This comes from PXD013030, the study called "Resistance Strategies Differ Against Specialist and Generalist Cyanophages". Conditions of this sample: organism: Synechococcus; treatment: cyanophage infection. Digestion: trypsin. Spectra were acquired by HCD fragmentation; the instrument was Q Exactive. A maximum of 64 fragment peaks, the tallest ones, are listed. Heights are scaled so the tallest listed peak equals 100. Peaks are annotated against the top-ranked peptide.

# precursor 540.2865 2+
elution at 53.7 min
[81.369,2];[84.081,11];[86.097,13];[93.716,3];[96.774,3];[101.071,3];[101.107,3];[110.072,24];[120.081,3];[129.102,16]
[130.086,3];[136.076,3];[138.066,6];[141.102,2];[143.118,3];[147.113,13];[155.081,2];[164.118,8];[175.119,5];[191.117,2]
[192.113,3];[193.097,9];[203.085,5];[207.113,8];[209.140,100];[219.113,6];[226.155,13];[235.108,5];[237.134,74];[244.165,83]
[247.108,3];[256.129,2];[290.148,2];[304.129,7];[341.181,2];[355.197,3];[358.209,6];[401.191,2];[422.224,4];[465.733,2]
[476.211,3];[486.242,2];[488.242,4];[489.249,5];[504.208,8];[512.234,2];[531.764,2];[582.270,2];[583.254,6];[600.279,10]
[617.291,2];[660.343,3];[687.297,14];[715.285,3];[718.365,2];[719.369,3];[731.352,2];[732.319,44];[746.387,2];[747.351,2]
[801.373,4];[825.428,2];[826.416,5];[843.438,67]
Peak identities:
147.113	y1
244.165	y2
358.209	y3
489.249	y4
746.387	y7
843.438	y8
422.224	y8^2
237.134	b2
129.102	y1-18
130.086	y1-17
226.155	y2-18
341.181	y3-17
825.428	y8-18
826.416	y8-17
209.140	a2
155.081	PG internal
256.129	PGT internal
355.197	VPGT internal
486.242	PGTVM internal
600.279	PGTVMN internal
84.081	immonium K-17
101.107	immonium K
110.072	immonium H
Call: HVPGTVMNPK
Confidence: confident
Mods: none; Calculated monoisotopic mass: 1078.5593 Da; Bond coverage: 6 of 9; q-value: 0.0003; Precursor neutral mass: 1078.558 Da